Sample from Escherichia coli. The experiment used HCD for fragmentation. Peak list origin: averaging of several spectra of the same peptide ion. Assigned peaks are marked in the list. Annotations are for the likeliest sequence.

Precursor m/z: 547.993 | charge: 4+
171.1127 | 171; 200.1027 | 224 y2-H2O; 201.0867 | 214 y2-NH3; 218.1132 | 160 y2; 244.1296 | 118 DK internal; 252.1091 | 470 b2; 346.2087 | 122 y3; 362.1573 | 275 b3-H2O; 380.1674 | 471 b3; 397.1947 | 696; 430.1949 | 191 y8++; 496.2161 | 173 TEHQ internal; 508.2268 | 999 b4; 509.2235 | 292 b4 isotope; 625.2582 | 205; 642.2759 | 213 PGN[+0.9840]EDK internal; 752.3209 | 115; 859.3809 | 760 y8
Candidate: HNQQPTETEHQPGN[+0.9840]EDKQA, probability 0.90
Elemental formula: C88H133N29O37; Calculated mass: 2187.9417 Da; Bonds covered: 6 of 18; Organism: Escherichia coli; Order not shown by the fragments: H1-N2, P5-Q11, P12-D16, Q18-A19